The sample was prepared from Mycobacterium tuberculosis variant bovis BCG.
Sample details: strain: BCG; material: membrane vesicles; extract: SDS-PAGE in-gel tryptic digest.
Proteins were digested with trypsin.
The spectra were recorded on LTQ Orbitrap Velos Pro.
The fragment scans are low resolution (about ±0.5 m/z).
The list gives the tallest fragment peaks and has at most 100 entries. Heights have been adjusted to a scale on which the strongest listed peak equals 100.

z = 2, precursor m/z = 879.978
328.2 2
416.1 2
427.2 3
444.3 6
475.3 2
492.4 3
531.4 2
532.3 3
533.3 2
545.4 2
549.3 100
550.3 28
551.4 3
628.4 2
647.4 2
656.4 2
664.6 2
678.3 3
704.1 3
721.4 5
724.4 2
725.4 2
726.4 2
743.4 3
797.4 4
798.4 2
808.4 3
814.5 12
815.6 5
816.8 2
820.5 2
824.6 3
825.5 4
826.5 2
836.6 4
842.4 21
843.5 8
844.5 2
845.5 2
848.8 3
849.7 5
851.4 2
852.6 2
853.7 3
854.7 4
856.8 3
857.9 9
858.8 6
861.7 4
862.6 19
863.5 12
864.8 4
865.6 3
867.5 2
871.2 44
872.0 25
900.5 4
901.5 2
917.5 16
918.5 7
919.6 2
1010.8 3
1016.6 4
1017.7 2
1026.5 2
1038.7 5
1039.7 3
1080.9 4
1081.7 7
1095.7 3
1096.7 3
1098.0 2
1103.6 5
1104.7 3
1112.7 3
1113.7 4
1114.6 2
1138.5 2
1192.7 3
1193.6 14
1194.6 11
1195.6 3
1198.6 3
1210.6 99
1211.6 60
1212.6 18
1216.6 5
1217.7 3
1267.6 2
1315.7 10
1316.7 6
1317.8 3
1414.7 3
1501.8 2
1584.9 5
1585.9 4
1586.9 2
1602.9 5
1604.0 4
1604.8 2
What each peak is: [(328.2, "y3-NH3"), (427.2, "b4-NH3"), (444.3, "b4"), (475.3, "y4-NH3"), (492.4, "y4"), (531.4, "y5-H2O"), (532.3, "y5-NH3"), (549.3, "y5"), (550.3, "y5 13C"), (628.4, "a6"), (656.4, "b6"), (721.4, "y7"), (726.4, "b7-NH3"), (743.4, "b7"), (814.5, "a8"), (820.5, "y8"), (824.6, "b8-H2O"), (825.5, "b8-NH3"), (826.5, "b8-NH3 13C"), (842.4, "b8"), (843.5, "b8 13C"), (871.2, "precursor-H2O++"), (900.5, "y9-NH3"), (901.5, "y9-NH3 13C"), (917.5, "y9"), (918.5, "y9 13C"), (1016.6, "y10"), (1017.7, "y10 13C"), (1038.7, "b10"), (1039.7, "b10 13C"), (1095.7, "b11"), (1096.7, "b11 13C"), (1103.6, "y11"), (1104.7, "y11 13C"), (1192.7, "b12-H2O"), (1193.6, "b12-NH3"), (1194.6, "b12-NH3 13C"), (1198.6, "y12-H2O"), (1210.6, "b12"), (1211.6, "b12 13C"), (1267.6, "b13"), (1315.7, "y13"), (1316.7, "y13 13C"), (1414.7, "b14"), (1501.8, "y15"), (1602.9, "y16"), (1604.0, "y16 13C")]
Peptide: RTGEVLSVPVGDGFLGR [near certain]
Calculated monoisotopic mass: 1757.9424 Da
Explained intensity: 70%
Bonds covered: 12 of 16
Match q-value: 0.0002
Protein: ATP synthase subunit alpha (atpA, P9WPU7)
Precursor neutral mass: 1757.941 Da
Stretches of unproven order: G3-E4, V5-L6, L15-R17